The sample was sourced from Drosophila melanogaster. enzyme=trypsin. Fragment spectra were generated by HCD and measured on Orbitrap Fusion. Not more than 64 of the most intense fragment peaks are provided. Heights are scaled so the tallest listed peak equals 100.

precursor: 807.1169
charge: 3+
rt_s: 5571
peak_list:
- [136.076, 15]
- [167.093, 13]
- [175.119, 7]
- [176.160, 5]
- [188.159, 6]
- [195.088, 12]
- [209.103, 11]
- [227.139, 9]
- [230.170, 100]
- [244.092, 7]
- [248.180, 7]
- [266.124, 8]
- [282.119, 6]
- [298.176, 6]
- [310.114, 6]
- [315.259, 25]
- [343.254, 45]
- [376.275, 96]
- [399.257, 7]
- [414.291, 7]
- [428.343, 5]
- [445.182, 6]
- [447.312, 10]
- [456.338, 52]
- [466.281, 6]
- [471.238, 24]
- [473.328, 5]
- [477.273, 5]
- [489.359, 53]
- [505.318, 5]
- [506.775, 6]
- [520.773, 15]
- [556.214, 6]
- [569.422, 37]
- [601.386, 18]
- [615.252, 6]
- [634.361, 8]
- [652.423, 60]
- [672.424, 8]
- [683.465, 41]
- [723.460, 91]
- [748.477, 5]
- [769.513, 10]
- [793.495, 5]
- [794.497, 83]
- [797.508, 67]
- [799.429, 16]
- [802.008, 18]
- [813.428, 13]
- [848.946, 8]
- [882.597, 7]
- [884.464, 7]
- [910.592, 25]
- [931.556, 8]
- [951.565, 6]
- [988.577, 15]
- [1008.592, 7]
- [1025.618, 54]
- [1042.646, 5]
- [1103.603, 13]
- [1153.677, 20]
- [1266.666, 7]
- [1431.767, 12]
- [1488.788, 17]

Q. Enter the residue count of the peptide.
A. Length: 17 residues.

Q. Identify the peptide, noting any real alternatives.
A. [TMT6plex]-ILLNNIDQYDGHAAYIK[TMT6plex]
Conf.: 99%

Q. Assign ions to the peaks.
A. 136.076: Imm-Y, 167.093: internal GH-CO, 195.088: internal GH, 209.103: internal HA, 230.170: tag ion, 244.092: internal DQ, 266.124: internal GHA, 310.114: internal DGH, 315.259: a1, 343.254: b1, 376.275: y1, 428.343: a2, 456.338: b2, 466.281: y6 2+, 489.359: y2, 569.422: b3, 652.423: y3, 683.465: b4, 723.460: y4, 769.513: a5, 794.497: y5, 797.508: b5, 813.428: b12 2+, 848.946: b13 2+, 882.597: a6, 884.464: b14 2+, 910.592: b6, 931.556: y6, 988.577: y7, 1008.592: b7-NH3, 1025.618: b7, 1103.603: y8, 1153.677: b8, 1266.666: y9, 1431.767: b10, 1488.788: b11

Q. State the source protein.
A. GH11066p (Dmel\CG10560, Q9VBS3), residues 213 to 229.

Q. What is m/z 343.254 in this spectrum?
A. The peak at m/z 343.254 belongs to b1, i.e. the first residue (I), charge 1+.

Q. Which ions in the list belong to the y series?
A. y1, y2, y3, y4, y5, y6, y7, y8 and y9.